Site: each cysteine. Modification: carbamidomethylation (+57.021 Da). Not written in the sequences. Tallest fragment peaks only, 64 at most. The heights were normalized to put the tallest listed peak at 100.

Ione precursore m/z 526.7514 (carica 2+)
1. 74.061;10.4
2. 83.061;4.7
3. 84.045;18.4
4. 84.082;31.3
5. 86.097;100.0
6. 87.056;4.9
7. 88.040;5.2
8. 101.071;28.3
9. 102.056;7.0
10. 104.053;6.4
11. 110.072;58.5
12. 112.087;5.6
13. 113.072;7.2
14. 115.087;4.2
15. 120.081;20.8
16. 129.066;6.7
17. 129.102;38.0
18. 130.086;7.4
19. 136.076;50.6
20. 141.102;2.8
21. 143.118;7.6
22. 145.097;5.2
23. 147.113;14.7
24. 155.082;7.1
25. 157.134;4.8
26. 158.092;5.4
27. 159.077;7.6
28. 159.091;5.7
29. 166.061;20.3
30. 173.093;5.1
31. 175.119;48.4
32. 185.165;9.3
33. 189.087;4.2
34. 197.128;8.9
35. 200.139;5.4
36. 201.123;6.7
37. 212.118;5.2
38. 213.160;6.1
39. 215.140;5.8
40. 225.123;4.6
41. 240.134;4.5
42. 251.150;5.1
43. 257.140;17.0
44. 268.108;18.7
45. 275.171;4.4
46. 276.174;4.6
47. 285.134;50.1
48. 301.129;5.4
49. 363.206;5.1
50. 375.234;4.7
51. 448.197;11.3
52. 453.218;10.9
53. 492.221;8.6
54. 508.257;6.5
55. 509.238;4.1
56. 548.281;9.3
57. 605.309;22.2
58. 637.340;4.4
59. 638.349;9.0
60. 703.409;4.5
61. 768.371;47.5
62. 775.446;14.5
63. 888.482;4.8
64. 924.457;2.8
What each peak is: y1 +R = 175.119, y4 +AMD = 492.221, y5 +I = 605.309, y6 +Y = 768.371, y7 2+ +H = 453.218, b2 +FH = 285.134, b3 +Y = 448.197, y1-NH3 = 158.092, a2 = 257.140, internal HY = 301.129, Imm-L/I = 86.097, Imm-D = 88.040, Imm-M = 104.053, Imm-H = 110.072, Imm-R-NH3 = 112.087, Imm-F = 120.081, Imm-Y = 136.076
Candidate sequences: {"FHYIAMDR": "99%"}
Chemical formula: C48H69N13O12S | Monoisotopic mass: 1051.4909 Da | Precursor mass error: -2.6 ppm | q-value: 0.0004 | Measured neutral mass: 1051.488 Da

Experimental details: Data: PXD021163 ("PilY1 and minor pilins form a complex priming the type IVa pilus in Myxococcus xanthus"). Species: Myxococcus xanthus DK 1622. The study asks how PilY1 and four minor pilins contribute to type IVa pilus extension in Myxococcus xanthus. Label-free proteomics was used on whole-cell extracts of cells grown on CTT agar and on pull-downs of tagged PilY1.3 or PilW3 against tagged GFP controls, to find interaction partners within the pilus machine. Sample conditions: strain: DK1622 derivative. The sample was digested using trypsin. For these measurements the instrument was Q Exactive.